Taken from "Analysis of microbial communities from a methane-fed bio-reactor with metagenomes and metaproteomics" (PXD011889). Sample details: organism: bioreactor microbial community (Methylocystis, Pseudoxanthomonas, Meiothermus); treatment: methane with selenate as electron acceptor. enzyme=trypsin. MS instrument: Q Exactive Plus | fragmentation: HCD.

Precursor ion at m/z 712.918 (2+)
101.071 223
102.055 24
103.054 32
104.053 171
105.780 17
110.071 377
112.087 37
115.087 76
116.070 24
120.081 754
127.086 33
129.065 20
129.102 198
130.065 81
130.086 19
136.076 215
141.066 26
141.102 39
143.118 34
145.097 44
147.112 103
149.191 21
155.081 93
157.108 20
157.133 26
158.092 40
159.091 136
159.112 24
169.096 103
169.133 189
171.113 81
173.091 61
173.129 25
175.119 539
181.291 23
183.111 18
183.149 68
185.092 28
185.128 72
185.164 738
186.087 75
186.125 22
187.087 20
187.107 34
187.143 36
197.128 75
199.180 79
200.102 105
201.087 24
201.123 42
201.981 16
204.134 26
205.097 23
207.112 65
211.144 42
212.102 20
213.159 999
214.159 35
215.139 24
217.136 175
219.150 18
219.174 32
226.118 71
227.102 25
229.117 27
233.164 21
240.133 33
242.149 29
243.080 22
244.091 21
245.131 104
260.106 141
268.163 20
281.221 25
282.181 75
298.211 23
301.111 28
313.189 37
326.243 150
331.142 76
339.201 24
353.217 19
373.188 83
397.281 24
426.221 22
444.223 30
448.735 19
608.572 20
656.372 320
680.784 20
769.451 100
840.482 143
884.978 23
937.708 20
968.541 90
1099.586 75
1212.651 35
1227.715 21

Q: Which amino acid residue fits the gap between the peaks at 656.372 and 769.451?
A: Measured gap 113.079 versus residue mass 113.084: a match to leucine or isoleucine (L/I).

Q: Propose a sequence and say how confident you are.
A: LVLMQALPALAER
Match confidence: 99%

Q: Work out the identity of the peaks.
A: 101.071 (imm Q), 102.055 (imm E), 104.053 (imm M), 112.087 (imm R-NH3), 157.108 (y1-H2O), 158.092 (y1-NH3), 175.119 (y1), 185.164 (a2), 213.159 (b2), 282.181 (ALP internal), 326.243 (b3), 331.142 (MQA internal), 353.217 (ALPA internal), 373.188 (LMQ internal), 444.223 (LMQA internal), 656.372 (b6), 769.451 (b7), 840.482 (y8), 968.541 (y9), 1099.586 (y10), 1212.651 (y11)